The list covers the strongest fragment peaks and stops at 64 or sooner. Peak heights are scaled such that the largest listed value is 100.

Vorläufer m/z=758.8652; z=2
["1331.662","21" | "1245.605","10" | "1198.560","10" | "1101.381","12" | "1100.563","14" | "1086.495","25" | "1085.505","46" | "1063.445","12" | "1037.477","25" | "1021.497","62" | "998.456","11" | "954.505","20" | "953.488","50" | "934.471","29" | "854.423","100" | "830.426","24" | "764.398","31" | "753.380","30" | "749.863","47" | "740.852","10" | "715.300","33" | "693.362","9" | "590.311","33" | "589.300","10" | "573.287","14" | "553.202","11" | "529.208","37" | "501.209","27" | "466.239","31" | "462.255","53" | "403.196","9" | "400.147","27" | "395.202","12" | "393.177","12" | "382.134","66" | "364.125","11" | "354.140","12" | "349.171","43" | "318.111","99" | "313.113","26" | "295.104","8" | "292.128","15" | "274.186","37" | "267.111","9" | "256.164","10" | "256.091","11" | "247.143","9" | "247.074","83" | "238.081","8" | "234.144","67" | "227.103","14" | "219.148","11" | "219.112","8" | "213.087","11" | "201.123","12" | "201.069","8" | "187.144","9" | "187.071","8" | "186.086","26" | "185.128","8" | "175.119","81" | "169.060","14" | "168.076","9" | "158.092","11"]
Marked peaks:
234.144  y2 +SK
349.171  y3 +D
462.255  y4 +L
590.311  y5 +Q
753.380  y6 +Y
854.423  y7 +T
953.488  y8 +V
1100.563  y9 +F
1331.662  y12 +SGS
186.086  b2 +QG
573.287  y5-17
168.076  b2-18
169.060  b2-17
256.091  b3-17
313.113  b4-17
400.147  b5-17
1037.477  b10-18
158.092  a2
749.863  precursor-18^2
292.128  GSF internal
393.177  TYQ internal
Match: QGSGSFVTYQLDSK
Probability correct: 0.99
PTMs: none
Formula: C66H101N17O24
Calculated monoisotopic mass: 1515.7205 Da
Intensity explained: 39%
From protein: Transcriptional regulator, GntR family (SPO1553, Q5LT61)
Order taken from the database: Q1-G2, S3-S5, S13-K14

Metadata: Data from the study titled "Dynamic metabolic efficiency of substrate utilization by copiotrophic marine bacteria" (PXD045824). The study covers Alteromonas macleodii and Ruegeria pomeroyi DSS-3. The sample: strain: DSS-3; material: cells; medium: acetate. The peptides come from proteins digested with trypsin. Instrument of acquisition: Orbitrap Fusion.